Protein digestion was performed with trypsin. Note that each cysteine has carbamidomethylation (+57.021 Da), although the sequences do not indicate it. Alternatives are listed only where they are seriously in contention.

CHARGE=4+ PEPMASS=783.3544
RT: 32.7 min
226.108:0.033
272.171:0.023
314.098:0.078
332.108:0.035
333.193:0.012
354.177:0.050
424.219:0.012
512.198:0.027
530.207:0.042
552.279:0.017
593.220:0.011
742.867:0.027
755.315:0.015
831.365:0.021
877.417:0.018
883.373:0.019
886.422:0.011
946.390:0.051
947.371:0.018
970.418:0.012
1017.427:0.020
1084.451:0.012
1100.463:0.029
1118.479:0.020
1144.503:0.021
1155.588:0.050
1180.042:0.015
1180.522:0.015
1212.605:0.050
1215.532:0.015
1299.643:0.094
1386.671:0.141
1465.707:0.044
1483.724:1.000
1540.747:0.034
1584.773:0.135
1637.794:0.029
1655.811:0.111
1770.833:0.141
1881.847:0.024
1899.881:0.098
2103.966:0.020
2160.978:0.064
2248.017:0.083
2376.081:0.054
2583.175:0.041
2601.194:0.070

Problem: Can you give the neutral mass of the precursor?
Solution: 3129.388 Da, i.e. (m/z − 1.00728) × 4.

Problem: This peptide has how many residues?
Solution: A total of 31 residues.

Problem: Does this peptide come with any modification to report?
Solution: No, none to report.

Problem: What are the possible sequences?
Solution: DSEPTPQQSGGFEDATPSSGPSSGNSPTRPR
ID confidence: 0.99

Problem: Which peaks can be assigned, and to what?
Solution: y2 = 272.171, b3-H2O = 314.098, b3 = 332.108, int. PQQ = 354.177, int. PTPQ = 424.219, b5-H2O = 512.198, b5 = 530.207, int. PTPQQ = 552.279, b7 = 755.315, y18-NH3++ = 877.417, b8 = 883.373, b9 = 970.418, b11 = 1084.451, y11 = 1155.588, y24-NH3++ = 1180.042, y12 = 1212.605, y13 = 1299.643, y14 = 1386.671, y15-H2O = 1465.707, y15 = 1483.724, y16 = 1584.773, y17-H2O = 1637.794, y17 = 1655.811, y18 = 1770.833, y19-H2O = 1881.847, y19 = 1899.881, y21 = 2103.966, y22 = 2160.978, y23 = 2248.017, y24 = 2376.081, y26-H2O = 2583.175, y26 = 2601.194

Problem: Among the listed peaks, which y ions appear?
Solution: y2, y11, y12, y13, y14, y15, y16, y17, y18, y19, y21, y22, y23, y24 and y26.

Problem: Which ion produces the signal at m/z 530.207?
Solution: m/z 530.207 is due to b5, that is, the first 5 residues (DSEPT), charge 1+.

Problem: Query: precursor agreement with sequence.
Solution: Referenced to the computed m/z of 783.3541, the error is +0.4 ppm.